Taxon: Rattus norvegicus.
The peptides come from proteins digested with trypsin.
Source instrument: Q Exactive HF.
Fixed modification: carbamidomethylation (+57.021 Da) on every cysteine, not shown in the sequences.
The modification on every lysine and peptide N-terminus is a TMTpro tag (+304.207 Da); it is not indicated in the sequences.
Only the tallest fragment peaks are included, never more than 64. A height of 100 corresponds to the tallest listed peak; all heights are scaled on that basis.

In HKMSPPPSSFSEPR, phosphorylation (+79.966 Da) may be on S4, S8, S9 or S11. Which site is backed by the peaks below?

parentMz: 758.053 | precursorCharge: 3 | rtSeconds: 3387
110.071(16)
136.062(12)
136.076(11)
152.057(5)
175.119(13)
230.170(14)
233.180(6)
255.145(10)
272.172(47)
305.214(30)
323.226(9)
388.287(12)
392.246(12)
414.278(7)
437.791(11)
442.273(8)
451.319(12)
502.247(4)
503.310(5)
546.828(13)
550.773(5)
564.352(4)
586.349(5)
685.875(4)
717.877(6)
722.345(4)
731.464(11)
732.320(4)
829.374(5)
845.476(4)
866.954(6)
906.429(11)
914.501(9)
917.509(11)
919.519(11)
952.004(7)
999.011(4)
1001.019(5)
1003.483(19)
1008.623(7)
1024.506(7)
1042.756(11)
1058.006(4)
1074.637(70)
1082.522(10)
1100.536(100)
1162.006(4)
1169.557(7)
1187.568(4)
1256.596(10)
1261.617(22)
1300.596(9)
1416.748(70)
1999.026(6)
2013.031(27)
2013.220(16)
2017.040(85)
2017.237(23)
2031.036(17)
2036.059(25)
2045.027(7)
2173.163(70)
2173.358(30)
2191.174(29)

The peptide is HKMS[Phospho]PPPSSFSEPR; the site is S4. The evidence from y8 at 906.429, y9 at 1003.483 and y10 at 1100.536 fits S4 and not S8. A fit to y8 at 906.429, y9 at 1003.483 and y10 at 1100.536 is obtained with S4 and not with S9. The site that agrees with y8 at 906.429, y9 at 1003.483 and y10 at 1100.536 is S4 and not S11.

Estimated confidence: almost certain, 99%
Marked peaks: [(110.071, "H immonium"), (175.119, "y1"), (255.145, "y2-NH3"), (272.172, "y2"), (305.214, "tag ion"), (414.278, "a1"), (437.791, "b2(2+)"), (442.273, "b1"), (502.247, "y9(2+)"), (503.310, "b3(2+)"), (550.773, "y10(2+)"), (586.349, "b5-H3PO4(2+)"), (722.345, "y6"), (866.954, "y13-H3PO4(2+)"), (906.429, "y8"), (952.004, "b12-H3PO4(2+)"), (1003.483, "y9"), (1074.637, "b4-H3PO4"), (1082.522, "y10-H2O"), (1100.536, "y10"), (1169.557, "y11-H3PO4"), (1300.596, "y12-H3PO4")]